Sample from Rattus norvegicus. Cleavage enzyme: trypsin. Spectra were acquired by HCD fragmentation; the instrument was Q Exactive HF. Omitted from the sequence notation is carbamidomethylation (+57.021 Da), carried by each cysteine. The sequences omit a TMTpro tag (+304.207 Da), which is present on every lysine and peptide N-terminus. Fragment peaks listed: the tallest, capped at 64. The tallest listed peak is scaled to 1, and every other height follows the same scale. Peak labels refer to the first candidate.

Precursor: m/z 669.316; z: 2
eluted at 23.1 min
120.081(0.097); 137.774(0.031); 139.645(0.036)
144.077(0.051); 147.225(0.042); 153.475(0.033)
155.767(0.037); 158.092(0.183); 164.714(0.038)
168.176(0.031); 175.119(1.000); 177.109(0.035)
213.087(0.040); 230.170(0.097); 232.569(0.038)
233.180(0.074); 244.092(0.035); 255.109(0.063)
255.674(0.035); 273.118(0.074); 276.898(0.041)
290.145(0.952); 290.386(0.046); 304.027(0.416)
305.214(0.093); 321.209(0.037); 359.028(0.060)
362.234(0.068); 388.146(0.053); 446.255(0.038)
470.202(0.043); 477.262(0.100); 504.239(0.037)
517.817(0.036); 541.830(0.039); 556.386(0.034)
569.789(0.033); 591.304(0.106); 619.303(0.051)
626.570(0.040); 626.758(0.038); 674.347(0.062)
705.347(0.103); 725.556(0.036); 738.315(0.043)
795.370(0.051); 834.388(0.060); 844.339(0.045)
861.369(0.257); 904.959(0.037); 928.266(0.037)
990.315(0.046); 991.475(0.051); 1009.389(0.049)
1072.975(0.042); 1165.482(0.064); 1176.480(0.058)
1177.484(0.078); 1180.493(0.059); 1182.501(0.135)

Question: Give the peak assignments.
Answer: y1-NH3 158.092, y1 175.119, NE internal 244.092, y2-NH3 273.118, y2 290.145, intact tag 305.214, b1 362.234, y3-NH3 388.146, b2 477.262, y4 504.239, b3 591.304, b4 705.347, b5 834.388, y7-NH3 844.339, y7 861.369

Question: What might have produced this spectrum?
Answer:
* GDNNEVDDR | 0.99

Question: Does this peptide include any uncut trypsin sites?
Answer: None.

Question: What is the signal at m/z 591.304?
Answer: Ion b3 is the peak at m/z 591.304: the first 3 residues (GDN), charge 1+.

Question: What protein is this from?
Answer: Signal peptidase complex catalytic subunit SEC11C (Sec11c, Q9WTR7), residues 127 to 135 (shared; other genes: 1).

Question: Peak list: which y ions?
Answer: y1, y2, y4 and y7.